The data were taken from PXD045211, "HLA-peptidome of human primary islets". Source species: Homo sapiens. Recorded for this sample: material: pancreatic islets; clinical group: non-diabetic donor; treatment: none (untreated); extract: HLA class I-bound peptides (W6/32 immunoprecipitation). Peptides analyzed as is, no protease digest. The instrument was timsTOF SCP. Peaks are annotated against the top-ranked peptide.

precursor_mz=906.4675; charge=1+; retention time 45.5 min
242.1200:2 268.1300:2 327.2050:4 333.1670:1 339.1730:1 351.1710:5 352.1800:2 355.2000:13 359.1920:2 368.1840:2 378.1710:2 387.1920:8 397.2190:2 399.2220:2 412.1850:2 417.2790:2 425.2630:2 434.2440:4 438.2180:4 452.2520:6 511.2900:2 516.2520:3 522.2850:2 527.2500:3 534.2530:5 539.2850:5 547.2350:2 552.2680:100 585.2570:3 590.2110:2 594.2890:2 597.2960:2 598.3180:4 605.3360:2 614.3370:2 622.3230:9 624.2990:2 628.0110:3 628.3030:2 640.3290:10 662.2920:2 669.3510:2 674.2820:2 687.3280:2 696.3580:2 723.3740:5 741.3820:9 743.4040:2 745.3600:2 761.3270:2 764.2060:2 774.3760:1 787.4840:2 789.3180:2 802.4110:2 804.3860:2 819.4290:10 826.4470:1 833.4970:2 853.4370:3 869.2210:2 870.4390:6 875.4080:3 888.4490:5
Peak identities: 552.2680 (y5) | 355.2000 (b4) | 640.3290 (b7) | 819.4290 (y8) | 622.3230 (b7-H2O) | 741.3820 (b8) | 387.1920 (internal-PSTT) | 452.2520 (b5) | 539.2850 (b6) | 723.3740 (b8-H2O) | 888.4490 (p-H2O) | 534.2530 (y5-H2O) | 327.2050 (a4) | 434.2440 (b5-H2O) | 368.1840 (y3) | 399.2220 (internal-LPST) | 511.2900 (a6)
Best match: SPGLPSTTF (99%)
Mods: none
Calculated mass: 905.4494 Da
Precursor error: +11.9 ppm
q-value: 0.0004
Taxon: Homo sapiens
Neutral mass: 905.460 Da
Order taken from the database: P2-L4